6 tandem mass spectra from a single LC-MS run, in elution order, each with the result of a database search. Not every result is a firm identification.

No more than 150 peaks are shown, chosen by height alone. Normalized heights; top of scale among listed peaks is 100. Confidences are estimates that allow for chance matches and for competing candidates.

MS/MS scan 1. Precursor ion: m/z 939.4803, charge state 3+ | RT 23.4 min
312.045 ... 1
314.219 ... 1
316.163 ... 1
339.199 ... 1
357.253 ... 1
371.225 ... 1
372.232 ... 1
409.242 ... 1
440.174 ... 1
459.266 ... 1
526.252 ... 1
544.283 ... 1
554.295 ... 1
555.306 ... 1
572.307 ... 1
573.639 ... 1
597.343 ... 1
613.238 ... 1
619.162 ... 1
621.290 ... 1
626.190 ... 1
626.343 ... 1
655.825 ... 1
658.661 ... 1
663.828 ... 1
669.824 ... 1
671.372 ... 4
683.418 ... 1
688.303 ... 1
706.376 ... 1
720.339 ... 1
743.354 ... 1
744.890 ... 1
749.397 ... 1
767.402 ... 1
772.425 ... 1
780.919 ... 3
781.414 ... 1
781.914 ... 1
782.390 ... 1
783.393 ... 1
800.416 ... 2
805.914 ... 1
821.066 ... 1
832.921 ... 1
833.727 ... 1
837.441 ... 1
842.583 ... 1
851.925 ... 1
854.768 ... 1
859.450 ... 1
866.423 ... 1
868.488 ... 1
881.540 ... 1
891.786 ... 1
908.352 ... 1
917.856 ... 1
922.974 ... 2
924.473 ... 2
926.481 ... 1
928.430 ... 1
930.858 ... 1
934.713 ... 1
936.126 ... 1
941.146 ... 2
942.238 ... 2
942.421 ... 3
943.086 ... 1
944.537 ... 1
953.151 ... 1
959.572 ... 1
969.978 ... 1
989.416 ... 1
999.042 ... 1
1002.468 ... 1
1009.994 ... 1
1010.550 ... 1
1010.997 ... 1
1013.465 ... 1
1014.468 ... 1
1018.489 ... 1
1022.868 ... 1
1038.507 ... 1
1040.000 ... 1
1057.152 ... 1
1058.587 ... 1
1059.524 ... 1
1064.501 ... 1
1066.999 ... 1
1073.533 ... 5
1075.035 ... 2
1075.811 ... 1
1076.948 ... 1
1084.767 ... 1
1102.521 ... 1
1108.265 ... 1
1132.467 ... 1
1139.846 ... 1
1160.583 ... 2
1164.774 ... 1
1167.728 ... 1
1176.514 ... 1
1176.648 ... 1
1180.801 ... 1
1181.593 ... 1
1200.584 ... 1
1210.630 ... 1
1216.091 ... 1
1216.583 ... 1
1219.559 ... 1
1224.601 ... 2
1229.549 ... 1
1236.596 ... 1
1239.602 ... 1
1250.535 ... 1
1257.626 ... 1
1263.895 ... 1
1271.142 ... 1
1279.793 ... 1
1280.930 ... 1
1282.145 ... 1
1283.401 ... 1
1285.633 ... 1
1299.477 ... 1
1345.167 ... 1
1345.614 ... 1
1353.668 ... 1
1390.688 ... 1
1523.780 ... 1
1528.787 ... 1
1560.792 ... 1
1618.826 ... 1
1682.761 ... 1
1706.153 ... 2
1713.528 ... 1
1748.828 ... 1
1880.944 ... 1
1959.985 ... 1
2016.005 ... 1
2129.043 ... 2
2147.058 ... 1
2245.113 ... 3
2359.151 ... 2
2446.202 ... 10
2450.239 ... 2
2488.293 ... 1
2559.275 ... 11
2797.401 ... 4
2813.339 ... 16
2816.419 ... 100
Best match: (+57.02)-SLLSNVEGDNAVPMQHNNRPTQPLK - speculative
Fragment matches:
y3	357.253
y6	683.418
y13	1560.792
y13^2	780.919
y16^2	922.974
y17	1959.985
y19^2	1073.533
y20	2245.113
y21	2359.151
y22	2446.202
y23	2559.275
b3	371.225
b5	572.307
b6	671.372
b7	800.416
b13	1353.668
y19-17	2129.043
y23-18^2	1271.142
b5-18	554.295
b12-17	1239.602
b16-18^2	866.423
a7	772.425
precursor	2816.419
b3+i	372.232
y13^2+i	781.414

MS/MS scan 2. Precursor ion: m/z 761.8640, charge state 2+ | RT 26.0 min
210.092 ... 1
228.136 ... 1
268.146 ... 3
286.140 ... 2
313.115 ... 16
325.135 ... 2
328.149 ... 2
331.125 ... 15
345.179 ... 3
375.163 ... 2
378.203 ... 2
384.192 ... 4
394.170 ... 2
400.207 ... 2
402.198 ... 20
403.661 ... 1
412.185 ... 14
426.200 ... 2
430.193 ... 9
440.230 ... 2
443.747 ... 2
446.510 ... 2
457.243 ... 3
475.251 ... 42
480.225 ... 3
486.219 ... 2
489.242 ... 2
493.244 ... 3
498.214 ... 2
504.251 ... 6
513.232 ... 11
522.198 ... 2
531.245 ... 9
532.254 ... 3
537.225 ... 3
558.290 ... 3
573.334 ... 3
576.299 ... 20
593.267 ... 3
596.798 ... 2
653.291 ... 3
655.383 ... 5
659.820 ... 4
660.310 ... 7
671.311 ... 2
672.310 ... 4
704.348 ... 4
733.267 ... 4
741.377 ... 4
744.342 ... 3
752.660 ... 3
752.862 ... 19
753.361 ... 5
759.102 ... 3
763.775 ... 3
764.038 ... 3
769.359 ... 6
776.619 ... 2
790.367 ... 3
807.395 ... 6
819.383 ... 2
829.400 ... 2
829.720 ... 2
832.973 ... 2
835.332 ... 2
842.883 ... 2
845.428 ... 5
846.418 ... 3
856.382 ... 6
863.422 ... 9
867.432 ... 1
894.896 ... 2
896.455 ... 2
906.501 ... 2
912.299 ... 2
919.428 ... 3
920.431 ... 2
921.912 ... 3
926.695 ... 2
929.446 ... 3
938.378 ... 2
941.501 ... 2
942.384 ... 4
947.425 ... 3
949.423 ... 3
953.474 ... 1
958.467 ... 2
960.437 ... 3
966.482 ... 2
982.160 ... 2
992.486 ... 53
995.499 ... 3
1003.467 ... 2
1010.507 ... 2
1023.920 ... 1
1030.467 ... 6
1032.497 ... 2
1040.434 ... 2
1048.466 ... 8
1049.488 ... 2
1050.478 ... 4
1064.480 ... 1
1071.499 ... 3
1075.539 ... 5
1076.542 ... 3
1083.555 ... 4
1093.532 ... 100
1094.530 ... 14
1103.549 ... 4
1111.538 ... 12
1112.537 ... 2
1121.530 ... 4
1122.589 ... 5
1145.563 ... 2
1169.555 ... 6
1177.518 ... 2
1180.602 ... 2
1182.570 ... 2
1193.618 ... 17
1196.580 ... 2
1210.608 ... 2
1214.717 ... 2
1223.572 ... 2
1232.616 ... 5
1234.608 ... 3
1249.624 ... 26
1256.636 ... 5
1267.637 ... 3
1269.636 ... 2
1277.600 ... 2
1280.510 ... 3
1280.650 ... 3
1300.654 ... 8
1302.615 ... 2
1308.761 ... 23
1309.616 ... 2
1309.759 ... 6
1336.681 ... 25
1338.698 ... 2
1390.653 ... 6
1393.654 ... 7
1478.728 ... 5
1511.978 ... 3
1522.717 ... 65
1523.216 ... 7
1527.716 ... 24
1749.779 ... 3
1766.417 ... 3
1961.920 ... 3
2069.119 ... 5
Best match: DASGVTFT(-18.01)WTPSSGK - fair
Fragment matches:
y4	378.203
y5	475.251
y6	576.299
y9	992.486
y10	1093.532
y11^2	596.798
y12	1249.624
y14^2	704.348
b4	331.125
b5	430.193
b6	531.245
b9	947.425
b10	1048.466
y5-18	457.243
y6-18	558.290
y13-18^2	659.820
y14-17	1390.653
b4-18	313.115
b5-18	412.185
b6-18	513.232
b10-18	1030.467
a5	402.198
a9	919.428
precursor-18^2	752.862
precursor	1522.717
internal TPS	286.140
internal SGVT	345.179
precursor-18^2+i	753.361
a9+i	920.431
y10+i	1094.530

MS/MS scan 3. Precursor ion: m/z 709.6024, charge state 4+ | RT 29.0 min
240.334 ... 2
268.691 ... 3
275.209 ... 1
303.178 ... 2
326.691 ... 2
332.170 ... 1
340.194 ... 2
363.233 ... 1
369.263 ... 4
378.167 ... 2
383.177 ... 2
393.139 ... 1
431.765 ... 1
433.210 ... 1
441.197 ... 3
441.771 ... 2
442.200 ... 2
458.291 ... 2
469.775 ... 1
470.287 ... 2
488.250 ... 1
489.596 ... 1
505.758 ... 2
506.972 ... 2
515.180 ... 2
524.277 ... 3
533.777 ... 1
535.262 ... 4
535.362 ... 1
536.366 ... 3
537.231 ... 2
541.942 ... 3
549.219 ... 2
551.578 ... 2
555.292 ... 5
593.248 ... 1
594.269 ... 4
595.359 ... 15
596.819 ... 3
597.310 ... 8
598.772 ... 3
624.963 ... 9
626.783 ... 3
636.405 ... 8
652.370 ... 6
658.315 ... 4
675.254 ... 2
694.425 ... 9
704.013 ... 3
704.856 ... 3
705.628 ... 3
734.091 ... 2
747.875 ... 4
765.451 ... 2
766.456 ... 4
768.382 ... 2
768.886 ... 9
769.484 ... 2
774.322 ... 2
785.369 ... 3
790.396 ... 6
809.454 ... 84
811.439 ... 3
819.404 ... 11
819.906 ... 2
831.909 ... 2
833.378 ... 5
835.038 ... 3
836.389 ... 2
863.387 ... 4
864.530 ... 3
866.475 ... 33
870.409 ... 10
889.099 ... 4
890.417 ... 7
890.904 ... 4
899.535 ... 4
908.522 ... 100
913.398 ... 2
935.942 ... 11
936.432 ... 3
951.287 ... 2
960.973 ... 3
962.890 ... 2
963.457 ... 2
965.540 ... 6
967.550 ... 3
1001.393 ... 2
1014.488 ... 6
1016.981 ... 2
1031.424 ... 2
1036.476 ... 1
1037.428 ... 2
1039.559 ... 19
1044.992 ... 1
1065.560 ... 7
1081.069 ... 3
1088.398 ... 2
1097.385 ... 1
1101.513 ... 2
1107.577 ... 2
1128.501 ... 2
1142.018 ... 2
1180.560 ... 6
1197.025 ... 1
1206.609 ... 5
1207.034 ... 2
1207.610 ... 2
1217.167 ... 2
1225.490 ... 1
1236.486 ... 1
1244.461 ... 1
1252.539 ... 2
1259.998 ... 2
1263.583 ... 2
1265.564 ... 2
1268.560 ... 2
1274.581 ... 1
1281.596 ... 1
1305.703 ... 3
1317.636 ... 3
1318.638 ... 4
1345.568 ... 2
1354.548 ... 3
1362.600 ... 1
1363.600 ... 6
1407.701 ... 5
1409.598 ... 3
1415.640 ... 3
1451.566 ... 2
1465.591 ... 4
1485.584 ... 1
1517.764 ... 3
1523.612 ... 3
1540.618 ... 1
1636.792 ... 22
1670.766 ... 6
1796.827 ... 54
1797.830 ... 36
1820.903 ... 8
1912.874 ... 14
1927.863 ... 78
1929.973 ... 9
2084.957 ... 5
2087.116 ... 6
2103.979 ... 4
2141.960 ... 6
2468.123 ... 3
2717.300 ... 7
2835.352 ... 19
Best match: LVRPEVDVMC(+57.02)TAFHDNE(+57.02)ETFLKK - fair
Fragment matches:
y2	275.209
y4	535.362
y5	636.405
y6	765.451
y8	1065.560
y10	1317.636
y12^2	768.382
y13	1636.792
y14	1796.827
y15	1927.863
y17	2141.960
b3	369.263
b5	595.359
b6	694.425
b7	809.454
b8	908.522
b9	1039.559
y8-18^2	524.277
y14-17^2	890.417
b14-18^2	819.404
b19-18^2	1142.018
internal ETF	378.167
internal PEVD	441.197
b14-18^2+i	819.906
y10+i	1318.638
y14+i	1797.830

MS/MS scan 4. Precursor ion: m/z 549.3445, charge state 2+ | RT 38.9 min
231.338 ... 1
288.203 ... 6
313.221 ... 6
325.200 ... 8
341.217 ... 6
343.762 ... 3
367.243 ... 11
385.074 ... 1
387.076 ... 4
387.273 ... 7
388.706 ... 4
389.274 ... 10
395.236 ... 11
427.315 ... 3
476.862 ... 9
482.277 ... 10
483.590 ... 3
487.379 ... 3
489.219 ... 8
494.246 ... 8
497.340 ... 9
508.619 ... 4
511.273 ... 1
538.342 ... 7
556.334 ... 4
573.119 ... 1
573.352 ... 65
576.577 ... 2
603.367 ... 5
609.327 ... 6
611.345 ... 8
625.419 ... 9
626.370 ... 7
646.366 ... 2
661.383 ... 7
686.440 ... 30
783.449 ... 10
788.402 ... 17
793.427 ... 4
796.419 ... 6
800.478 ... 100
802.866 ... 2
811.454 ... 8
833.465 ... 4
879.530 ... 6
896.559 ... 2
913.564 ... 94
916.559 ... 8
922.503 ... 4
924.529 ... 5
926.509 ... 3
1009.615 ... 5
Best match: ALLNLWVIR - firm
Matched intensity: 57%
Fragment matches:
y2	288.203
y3	387.273
y4	573.352
y5	686.440
y6	800.478
y7	913.564
y6-17	783.449
y8-17	1009.615
internal LLN	341.217

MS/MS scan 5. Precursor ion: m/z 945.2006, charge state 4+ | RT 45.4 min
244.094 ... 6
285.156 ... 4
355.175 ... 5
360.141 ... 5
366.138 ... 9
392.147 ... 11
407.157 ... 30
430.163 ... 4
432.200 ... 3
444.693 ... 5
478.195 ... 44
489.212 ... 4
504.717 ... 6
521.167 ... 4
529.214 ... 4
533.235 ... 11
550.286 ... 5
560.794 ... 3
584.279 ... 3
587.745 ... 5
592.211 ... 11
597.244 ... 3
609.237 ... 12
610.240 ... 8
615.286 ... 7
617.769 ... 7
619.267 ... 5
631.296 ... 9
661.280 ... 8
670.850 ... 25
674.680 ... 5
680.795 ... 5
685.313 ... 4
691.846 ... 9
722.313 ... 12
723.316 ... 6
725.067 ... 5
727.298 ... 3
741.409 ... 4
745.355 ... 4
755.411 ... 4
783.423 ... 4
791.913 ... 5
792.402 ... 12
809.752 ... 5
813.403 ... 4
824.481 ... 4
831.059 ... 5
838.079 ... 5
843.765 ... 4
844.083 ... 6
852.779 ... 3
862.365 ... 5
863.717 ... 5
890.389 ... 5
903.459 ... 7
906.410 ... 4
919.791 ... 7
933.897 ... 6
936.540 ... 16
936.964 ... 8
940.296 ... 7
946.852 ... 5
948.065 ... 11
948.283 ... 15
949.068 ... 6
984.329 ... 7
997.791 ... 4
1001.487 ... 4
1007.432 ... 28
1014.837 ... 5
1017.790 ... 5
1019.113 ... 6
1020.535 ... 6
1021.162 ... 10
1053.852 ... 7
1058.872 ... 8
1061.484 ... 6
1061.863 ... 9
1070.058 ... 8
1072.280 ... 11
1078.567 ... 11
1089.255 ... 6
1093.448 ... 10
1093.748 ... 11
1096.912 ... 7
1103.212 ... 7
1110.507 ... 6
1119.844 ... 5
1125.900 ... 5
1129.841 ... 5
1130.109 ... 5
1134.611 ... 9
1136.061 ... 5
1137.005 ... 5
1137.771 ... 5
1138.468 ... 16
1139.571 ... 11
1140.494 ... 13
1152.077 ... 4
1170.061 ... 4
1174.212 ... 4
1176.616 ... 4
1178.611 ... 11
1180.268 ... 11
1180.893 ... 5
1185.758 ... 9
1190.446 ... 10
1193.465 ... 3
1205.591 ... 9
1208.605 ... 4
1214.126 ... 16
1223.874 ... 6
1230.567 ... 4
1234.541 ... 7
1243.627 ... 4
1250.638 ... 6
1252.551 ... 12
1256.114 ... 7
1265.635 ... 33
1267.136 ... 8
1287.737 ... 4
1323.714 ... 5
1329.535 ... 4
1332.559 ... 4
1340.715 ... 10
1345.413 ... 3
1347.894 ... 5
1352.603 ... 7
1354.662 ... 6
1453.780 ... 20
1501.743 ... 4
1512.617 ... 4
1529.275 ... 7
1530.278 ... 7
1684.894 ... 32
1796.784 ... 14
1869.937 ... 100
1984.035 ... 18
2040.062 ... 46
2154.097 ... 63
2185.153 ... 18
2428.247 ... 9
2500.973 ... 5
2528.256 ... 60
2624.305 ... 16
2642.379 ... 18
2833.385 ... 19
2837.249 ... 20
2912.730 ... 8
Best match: no confident match

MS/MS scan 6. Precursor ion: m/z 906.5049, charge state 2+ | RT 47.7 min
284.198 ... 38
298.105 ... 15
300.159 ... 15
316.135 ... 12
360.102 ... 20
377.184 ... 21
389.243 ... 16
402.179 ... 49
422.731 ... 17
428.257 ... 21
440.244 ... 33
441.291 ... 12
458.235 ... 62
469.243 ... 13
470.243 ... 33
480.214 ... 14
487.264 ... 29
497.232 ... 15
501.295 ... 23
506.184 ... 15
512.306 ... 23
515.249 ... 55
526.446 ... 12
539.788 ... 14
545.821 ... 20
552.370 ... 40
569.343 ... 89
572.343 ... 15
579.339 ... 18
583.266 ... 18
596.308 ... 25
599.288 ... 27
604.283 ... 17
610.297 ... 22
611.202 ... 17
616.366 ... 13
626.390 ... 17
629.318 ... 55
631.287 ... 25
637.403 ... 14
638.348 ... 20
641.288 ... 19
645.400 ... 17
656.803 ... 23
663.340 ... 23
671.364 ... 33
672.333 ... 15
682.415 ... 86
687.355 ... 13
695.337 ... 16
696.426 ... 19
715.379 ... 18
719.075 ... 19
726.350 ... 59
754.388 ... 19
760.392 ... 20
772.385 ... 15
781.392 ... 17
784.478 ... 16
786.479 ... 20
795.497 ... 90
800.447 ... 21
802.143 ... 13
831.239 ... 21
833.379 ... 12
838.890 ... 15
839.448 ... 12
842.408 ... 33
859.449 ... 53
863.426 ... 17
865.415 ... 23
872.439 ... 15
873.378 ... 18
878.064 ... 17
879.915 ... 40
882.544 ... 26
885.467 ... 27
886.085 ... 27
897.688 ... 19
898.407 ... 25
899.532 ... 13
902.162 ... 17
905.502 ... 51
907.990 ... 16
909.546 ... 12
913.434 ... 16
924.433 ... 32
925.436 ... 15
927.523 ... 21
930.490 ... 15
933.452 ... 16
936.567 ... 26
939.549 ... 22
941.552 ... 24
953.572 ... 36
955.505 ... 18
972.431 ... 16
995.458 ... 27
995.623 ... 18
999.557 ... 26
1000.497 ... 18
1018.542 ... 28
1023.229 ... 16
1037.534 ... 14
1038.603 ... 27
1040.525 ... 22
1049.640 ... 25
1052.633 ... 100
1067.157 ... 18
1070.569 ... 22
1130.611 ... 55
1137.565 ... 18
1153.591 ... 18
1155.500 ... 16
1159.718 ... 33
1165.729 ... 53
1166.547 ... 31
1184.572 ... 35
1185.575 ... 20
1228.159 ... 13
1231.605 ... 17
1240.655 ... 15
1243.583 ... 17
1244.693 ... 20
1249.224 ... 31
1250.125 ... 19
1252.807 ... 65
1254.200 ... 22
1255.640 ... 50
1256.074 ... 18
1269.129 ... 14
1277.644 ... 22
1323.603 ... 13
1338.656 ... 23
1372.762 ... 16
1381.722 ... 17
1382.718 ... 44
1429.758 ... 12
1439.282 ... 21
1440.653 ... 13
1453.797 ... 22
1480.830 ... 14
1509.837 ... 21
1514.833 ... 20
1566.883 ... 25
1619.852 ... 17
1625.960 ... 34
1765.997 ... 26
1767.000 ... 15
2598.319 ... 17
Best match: GLLVGEILSAVLSQEGIN - good
Matched intensity: 21%
Fragment matches:
y7	760.392
y8	859.449
y9	930.490
y11	1130.611
y13	1372.762
y14	1429.758
b3	284.198
b6	569.343
b7	682.415
b8	795.497
b9	882.544
b10	953.572
b11	1052.633
b12	1165.729
b15	1509.837
b16	1566.883
y10-17	1000.497
internal GEI	300.159

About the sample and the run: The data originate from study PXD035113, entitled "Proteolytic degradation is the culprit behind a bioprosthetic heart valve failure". Sample organism: Homo sapiens. The study asks which factors drive structural valve deterioration of bioprosthetic heart valves fixed with ethylene glycol diglycidyl ether (EGDE) instead of glutaraldehyde. Proteomes of EGDE-treated bioprosthetic valves explanted because of structural valve deterioration were compared with native aortic valves excised for calcific aortic valve disease. Leaflet tissue homogenised in T-PER with protease inhibitors, acetone precipitation, urea, DTT/iodoacetamide, trypsin digestion, C18 ZipTip desalting; nanoUHPLC C18 (Bruker Fifteen column), timsTOF Pro DDA-PASEF, positive mode. Proteolytic enzyme: trypsin.